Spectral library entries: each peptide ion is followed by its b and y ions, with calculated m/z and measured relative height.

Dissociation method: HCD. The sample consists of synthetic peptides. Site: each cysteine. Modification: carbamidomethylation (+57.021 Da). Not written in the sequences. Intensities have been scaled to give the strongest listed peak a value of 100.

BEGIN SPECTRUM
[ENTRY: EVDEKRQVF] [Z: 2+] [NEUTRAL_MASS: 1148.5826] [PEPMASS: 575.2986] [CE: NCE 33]
| m/z | RA | Ion |
| ----- | ----- | ----- |
| 166.0863 | 17 | y1 |
| 229.1183 | 11 | b2 |
| 265.1547 | 6 | y2 |
| 339.2083 | 4 | y5++ |
| 403.7296 | 18 | y6++ |
| 443.2249 | 9 | b7++ |
| 461.2431 | 38 | y7++ |
| 492.7591 | 25 | b8++ |
| 510.7773 | 25 | y8++ |
| 549.3143 | 22 | y4 |
| 677.4093 | 30 | y5 |
| 757.3839 | 11 | b6 |
| 806.4519 | 27 | y6 |
| 885.4424 | 5 | b7 |
| 921.4789 | 100 | y7 |
END SPECTRUM

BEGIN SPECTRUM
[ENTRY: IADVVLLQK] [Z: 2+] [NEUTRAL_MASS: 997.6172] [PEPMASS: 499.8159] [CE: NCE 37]
| m/z | RA | Ion |
| ----- | ----- | ----- |
| 147.1128 | 23 | y1 |
| 185.1284 | 87 | b2 |
| 275.1714 | 72 | y2 |
| 300.1554 | 84 | b3 |
| 388.2554 | 100 | y3 |
| 399.2238 | 27 | b4 |
| 498.2922 | 52 | b5 |
| 501.3395 | 83 | y4 |
| 600.4079 | 50 | y5 |
| 611.3763 | 13 | b6 |
| 699.4763 | 22 | y6 |
| 814.5033 | 45 | y7 |
| 885.5404 | 42 | y8 |
END SPECTRUM

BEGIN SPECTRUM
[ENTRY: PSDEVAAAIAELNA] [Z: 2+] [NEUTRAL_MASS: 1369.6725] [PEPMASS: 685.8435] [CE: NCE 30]
| m/z | RA | Ion |
| ----- | ----- | ----- |
| 204.0979 | 54 | y2 |
| 300.1190 | 11 | b3 |
| 317.1819 | 21 | y3 |
| 429.1616 | 31 | b4 |
| 517.2617 | 11 | y5 |
| 528.2300 | 33 | b5 |
| 599.2672 | 33 | b6 |
| 630.3457 | 8 | y6 |
| 670.3043 | 41 | b7 |
| 741.3414 | 100 | b8 |
| 854.4254 | 48 | b9 |
| 925.4625 | 22 | b10 |
| 1054.5051 | 38 | b11 |
END SPECTRUM

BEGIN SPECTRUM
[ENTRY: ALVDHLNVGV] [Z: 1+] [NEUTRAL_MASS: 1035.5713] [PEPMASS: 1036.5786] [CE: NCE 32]
| m/z | RA | Ion |
| ----- | ----- | ----- |
| 185.1284 | 6 | b2 |
| 274.1761 | 2 | y3 |
| 284.1969 | 2 | b3 |
| 388.2191 | 1 | y4 |
| 399.2238 | 4 | b4 |
| 501.3031 | 2 | y5 |
| 536.2827 | 100 | b5 |
| 638.3621 | 16 | y6 |
| 649.3668 | 92 | b6 |
| 753.3890 | 7 | y7 |
| 763.4097 | 90 | b7 |
| 852.4574 | 4 | y8 |
| 862.4781 | 66 | b8 |
| 919.4996 | 16 | b9 |
END SPECTRUM

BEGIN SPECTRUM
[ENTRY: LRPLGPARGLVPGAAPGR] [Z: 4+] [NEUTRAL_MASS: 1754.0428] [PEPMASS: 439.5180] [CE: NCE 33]
| m/z | RA | Ion |
| ----- | ----- | ----- |
| 165.1002 | 27 | y3++ |
| 175.1190 | 23 | y1 |
| 200.6188 | 4 | y4++ |
| 232.1404 | 15 | y2 |
| 270.1924 | 17 | b2 |
| 313.1745 | 30 | y7++ |
| 329.1932 | 100 | y3 |
| 400.2303 | 31 | y4 |
| 431.2745 | 17 | b8++ |
| 459.7852 | 11 | b9++ |
| 471.2674 | 23 | y5 |
| 480.3293 | 1 | b4 |
| 516.3273 | 51 | b10++ |
| 528.2889 | 66 | y6 |
| 537.3508 | 4 | b5 |
| 565.8615 | 88 | b11++ |
| 609.8569 | 2 | y13++ |
| 625.3416 | 19 | y7 |
| 638.3677 | 2 | y14++ |
| 642.8986 | 91 | b13++ |
| 678.4172 | 46 | b14++ |
| 713.9357 | 4 | b15++ |
| 762.4621 | 3 | b16++ |
| 861.5417 | 4 | b8 |
| 1031.6472 | 2 | b10 |
END SPECTRUM